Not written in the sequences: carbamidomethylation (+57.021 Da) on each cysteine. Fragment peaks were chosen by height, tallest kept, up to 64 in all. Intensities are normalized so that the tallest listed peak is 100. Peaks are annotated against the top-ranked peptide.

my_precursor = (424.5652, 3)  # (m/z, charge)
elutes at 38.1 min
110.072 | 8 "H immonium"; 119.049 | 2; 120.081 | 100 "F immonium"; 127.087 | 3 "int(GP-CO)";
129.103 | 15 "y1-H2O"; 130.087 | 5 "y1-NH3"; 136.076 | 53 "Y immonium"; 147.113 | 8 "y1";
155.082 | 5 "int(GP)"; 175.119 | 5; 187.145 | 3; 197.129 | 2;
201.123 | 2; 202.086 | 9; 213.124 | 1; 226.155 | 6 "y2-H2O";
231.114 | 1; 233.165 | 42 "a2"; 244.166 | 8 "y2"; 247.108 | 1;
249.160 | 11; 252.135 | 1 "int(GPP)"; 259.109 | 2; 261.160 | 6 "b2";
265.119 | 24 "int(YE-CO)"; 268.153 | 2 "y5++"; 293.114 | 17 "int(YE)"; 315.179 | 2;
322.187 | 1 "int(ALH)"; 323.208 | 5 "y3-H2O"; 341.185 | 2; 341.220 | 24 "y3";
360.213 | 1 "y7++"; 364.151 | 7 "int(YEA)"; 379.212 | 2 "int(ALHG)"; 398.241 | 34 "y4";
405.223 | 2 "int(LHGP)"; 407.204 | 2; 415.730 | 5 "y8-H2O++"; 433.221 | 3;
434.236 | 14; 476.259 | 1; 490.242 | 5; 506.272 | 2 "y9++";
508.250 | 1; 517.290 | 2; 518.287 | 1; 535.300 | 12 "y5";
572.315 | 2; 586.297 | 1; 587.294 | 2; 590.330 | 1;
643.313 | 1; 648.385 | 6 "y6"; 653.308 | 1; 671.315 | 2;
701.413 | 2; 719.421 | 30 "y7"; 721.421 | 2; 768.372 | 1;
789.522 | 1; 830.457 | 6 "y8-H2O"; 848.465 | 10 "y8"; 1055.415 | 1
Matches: {"FLYEALHGPPK": "confident"}
Mods: none
Molecular formula: C62H90N14O15
Precursor error: +2.2 ppm
Cleavages seen: 9 of 10
Protein's organism: Homo sapiens

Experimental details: The material is from Homo sapiens. Fragmented by HCD.